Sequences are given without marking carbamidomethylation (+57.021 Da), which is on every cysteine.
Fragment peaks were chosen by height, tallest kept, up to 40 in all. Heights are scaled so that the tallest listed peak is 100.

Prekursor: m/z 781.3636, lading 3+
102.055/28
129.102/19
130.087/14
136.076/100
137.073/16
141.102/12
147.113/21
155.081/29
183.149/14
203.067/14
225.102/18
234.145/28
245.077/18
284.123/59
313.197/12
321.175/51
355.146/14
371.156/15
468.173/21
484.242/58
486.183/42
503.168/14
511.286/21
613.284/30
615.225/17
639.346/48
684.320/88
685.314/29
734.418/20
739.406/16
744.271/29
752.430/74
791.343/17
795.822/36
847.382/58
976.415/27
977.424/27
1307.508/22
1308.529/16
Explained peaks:
y1 147.113
y2 234.145
y3 321.175
y4 484.242
y5 613.284
y6 684.320
y7 847.382
y8 976.415
y14++ 795.822
b5 511.286
b6 639.346
b7 752.430
y1-H2O 129.102
y1-NH3 130.087
b7-H2O 734.418
a2 141.102
int. PG 155.081
int. SD 203.067
int. DE 245.077
int. PGE 284.123
int. PGES 371.156
int. PGESD 486.183
int. PGESDE 615.225
immonium E 102.055
immonium Y 136.076
y8 M+1 977.424
Peptide: APITQQLPGESDEEYAEYSSK
Estimated confidence: very strong
Modified residues: none
Formula: C101H152N24O40
Intensity explained: 80%
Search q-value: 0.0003
Protein: NAD-dependent epimerase/dehydratase domain-containing protein (LOC112275182, A9SEW4)
Protein positions: 126-146
Order taken from the database: A1-Q5, P8-E13

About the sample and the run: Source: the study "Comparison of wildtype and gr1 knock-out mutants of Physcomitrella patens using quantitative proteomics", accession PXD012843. The biological source of the sample is Physcomitrium patens. Sample details: material: protonema; treatment: high light; time: 1 h; mixed genotypes: wild type background (plastid roGFP2 sensor line) and gr1 knockout. Enzyme used for proteolysis: trypsin. Instrument: Q Exactive (fragmentation by HCD).